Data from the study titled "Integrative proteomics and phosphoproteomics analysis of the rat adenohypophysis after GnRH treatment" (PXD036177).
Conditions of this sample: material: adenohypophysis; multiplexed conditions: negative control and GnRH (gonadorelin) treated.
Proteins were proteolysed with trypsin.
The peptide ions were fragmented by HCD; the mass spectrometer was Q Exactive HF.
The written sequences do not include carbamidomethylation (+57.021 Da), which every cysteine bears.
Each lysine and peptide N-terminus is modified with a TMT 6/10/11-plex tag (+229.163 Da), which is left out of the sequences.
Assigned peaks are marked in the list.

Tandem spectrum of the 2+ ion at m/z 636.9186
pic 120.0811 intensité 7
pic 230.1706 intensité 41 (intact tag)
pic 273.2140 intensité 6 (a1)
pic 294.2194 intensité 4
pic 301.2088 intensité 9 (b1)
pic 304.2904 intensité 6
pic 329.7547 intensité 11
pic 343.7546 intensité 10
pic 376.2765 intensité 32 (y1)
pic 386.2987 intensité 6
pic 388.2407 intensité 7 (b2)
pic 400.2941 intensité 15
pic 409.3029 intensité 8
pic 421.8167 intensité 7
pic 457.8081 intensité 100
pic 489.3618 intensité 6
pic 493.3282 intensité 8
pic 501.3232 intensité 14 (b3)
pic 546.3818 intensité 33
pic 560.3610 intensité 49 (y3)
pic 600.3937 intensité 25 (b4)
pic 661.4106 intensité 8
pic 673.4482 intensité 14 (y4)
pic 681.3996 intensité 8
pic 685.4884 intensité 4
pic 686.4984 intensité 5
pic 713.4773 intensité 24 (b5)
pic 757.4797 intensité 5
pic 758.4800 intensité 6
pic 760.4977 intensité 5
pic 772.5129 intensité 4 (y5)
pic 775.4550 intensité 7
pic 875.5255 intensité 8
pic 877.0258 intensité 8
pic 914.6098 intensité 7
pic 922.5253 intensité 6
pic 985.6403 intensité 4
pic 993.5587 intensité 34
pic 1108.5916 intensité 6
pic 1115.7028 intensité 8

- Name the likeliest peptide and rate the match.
  ASLVIPSK
ID confidence: near certain, 99%
Close rivals: none

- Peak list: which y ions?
  y1, y3, y4 and y5.